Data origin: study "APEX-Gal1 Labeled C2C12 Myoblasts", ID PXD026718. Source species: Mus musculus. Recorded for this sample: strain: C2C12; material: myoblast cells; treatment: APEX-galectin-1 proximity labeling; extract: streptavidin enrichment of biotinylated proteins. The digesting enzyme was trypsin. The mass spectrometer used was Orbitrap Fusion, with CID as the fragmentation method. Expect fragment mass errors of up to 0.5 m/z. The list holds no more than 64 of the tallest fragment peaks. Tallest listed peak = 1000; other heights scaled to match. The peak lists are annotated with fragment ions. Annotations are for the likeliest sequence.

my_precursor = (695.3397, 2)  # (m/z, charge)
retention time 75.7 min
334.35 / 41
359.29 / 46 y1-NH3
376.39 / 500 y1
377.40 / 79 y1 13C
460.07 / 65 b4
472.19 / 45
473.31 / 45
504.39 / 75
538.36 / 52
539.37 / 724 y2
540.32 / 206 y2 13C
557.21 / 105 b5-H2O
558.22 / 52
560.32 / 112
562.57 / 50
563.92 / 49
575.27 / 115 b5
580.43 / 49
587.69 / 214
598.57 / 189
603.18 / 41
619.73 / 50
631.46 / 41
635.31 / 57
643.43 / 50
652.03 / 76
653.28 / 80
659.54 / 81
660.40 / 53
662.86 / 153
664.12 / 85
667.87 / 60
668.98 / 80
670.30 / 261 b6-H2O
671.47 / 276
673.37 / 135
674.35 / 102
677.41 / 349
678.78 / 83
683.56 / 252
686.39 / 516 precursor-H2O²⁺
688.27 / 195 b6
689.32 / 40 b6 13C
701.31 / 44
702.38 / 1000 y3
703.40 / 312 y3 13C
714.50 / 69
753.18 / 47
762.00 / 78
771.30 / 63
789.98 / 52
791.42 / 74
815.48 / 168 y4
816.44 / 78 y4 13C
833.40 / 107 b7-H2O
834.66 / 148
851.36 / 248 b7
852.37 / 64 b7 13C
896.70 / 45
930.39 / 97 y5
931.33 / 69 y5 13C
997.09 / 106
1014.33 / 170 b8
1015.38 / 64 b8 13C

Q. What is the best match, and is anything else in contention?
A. SENEDIYYK(tmt)
Match confidence: confident
Alternative assignments: nothing close

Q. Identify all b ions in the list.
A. b4, b5, b6, b7 and b8.

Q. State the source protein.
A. Adhesion G protein-coupled receptor L2 (Adgrl2, Q8JZZ7), residues 1428 to 1436.